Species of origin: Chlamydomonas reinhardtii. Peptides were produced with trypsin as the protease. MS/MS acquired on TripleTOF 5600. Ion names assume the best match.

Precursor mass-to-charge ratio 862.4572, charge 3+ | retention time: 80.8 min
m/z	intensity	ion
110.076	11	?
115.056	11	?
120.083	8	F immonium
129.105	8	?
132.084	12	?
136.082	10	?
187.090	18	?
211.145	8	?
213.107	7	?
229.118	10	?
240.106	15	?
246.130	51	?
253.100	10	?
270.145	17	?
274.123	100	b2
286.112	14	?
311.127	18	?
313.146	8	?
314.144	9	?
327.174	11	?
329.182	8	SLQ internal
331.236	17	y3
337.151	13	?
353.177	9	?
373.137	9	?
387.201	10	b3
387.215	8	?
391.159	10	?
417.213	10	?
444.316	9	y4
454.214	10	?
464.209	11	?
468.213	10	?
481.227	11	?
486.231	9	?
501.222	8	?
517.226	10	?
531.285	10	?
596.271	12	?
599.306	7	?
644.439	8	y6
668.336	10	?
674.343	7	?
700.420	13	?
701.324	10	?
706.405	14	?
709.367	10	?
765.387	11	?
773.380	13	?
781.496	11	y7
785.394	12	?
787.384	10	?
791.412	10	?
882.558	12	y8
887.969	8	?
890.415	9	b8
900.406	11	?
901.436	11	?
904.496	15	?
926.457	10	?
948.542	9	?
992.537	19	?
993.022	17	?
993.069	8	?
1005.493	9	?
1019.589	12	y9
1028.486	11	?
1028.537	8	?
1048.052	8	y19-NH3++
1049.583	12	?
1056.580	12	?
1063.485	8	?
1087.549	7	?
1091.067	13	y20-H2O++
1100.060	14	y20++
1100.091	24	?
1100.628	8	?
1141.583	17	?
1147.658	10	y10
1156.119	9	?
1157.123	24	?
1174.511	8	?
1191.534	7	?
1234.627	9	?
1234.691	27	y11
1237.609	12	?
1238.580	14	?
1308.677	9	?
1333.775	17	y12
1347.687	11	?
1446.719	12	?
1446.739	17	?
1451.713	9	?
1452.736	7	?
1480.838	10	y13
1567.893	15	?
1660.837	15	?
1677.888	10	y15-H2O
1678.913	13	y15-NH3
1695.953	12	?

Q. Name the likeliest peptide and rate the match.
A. {"SWLSSESLQSFVSQHTHSIIALK": "very strong"}

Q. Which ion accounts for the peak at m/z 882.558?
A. m/z 882.558 = y8; the last 8 residues (THSIIALK), charge 1+.

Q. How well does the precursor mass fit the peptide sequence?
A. The m/z should be 862.4501 in theory, so the error is +8.2 ppm.

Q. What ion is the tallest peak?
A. You are looking at b2 at m/z 274.123, which corresponds to the first 2 residues (SW), charge 1+.